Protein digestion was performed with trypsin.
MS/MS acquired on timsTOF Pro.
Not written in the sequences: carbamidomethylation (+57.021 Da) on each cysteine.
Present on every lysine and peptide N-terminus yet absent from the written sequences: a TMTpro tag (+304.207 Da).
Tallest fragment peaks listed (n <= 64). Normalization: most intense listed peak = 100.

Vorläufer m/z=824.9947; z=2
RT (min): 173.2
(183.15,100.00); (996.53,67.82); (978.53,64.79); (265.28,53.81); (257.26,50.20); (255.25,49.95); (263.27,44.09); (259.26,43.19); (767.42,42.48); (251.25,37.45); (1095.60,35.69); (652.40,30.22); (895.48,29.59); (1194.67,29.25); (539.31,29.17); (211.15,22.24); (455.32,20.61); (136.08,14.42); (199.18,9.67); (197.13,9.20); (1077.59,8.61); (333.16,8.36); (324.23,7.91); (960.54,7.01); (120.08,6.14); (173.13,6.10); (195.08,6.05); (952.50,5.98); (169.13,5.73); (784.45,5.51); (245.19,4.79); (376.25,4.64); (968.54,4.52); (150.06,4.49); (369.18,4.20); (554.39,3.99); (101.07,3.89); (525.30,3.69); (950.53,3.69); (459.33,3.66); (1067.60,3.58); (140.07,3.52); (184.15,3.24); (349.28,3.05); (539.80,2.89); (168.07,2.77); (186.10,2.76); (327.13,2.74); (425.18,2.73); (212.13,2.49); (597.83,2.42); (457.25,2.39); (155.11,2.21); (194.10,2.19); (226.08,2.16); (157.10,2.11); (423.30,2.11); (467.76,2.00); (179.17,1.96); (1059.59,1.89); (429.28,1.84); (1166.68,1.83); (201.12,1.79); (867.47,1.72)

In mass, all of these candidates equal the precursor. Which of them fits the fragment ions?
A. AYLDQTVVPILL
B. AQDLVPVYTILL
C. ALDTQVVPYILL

(A)
b and y ions matched in the spectrum: 11 for A, 2 for B and 2 for C.

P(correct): 99%
Annotated peaks:
101.07	immonium Q
136.08	immonium Y
169.13	internal VP-CO
183.15	internal PI-CO
197.13	internal VP
201.12	internal TV
211.15	internal PI
245.19	y2
324.23	internal PIL
376.25	b1
423.30	internal VPIL
455.32	y4
539.31	b2
554.39	y5
652.40	b3
767.42	b4
895.48	b5
968.54	a6
978.53	b6-H2O
996.53	b6
1067.60	a7
1077.59	b7-H2O
1095.60	b7
1166.68	a8
1194.67	b8